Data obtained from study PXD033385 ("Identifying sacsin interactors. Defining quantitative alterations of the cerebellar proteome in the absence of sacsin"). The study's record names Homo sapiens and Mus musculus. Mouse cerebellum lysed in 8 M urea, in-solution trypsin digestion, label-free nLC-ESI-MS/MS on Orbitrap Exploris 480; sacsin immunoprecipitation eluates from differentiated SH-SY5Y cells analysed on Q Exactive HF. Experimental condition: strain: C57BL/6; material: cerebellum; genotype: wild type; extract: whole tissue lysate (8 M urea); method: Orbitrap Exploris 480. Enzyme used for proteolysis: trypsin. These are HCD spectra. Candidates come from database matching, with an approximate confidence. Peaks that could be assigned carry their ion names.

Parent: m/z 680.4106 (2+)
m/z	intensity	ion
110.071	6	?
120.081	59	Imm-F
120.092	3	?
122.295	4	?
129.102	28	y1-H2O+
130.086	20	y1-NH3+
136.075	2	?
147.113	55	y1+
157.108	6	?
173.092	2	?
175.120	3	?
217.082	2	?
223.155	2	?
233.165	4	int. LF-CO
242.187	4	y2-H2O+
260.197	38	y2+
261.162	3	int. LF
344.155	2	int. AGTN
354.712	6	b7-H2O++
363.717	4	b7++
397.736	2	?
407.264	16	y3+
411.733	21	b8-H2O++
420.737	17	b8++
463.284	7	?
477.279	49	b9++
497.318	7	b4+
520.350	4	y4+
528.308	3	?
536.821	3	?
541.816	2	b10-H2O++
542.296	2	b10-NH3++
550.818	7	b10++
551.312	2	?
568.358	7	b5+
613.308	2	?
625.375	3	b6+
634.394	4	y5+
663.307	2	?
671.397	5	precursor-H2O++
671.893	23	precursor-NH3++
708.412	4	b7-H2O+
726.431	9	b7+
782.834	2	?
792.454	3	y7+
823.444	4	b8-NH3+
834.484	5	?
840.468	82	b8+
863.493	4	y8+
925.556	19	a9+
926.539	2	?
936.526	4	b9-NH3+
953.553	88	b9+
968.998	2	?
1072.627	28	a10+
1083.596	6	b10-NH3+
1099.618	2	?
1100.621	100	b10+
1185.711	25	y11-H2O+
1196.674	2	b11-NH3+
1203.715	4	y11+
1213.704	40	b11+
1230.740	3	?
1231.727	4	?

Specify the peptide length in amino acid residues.
Number of residues: 12.

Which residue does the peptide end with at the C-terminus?
Lysine [K].

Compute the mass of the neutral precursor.
Evaluating 2 × (m/z − 1.00728) gives 1358.807 Da.

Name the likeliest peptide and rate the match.
1. RQIVAGTNLFIK	0.99

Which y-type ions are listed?
y1, y2, y3, y4, y5, y7, y8 and y11.

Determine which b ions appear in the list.
b4, b5, b6, b7, b8, b9, b10 and b11.